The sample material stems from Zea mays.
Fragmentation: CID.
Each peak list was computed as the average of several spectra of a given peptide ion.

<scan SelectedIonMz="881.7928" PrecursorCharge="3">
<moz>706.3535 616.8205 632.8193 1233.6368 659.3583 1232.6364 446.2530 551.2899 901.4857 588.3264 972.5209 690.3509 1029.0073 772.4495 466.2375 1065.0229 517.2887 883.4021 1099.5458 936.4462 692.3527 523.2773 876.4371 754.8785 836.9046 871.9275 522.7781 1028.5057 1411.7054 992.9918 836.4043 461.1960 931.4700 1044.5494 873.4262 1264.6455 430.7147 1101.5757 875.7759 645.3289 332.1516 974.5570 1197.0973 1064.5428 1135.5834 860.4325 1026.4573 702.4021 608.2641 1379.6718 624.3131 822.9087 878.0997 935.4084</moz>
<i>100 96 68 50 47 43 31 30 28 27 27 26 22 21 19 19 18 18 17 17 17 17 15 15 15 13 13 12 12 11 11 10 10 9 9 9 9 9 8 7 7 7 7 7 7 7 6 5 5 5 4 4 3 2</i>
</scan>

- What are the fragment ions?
  y4: 446.2530
y5: 517.2887
y6: 588.3264
y7: 659.3583
y8: 772.4495
y9: 901.4857
y10: 972.5209
y11: 1135.5834
y12: 1232.6364
y12^2: 616.8205
y13^2: 690.3509
y22^2: 1197.0973
b7: 860.4325
b7^2: 430.7147
b8: 931.4700
b8^2: 466.2375
b9: 1044.5494
b9^2: 522.7781
b10: 1101.5757
b10^2: 551.2899
b11^2: 632.8193
b12: 1411.7054
b12^2: 706.3535
b13^2: 754.8785
b14^2: 836.4043
b15^2: 871.9275
b16^2: 936.4462
b17^2: 992.9918
b18^2: 1028.5057
b20^2: 1099.5458
precursor-18^3: 875.7759
internal PYA: 332.1516
internal PYAE: 461.1960
b9^2 13C: 523.2773
b14^2 13C: 836.9046
b18^2 13C: 1029.0073
y12 13C: 1233.6368

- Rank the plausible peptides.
  #1 HLLLDHMALGYFPYAELAAAPTTK: 99%

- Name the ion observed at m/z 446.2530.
  mz=446.2530; ion=y4; description=the last 4 residues (PTTK), charge 1+

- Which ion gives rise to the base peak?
  m/z 706.3535 is b12^2: the first 12 residues (HLLLDHMALGYF), charge 2+.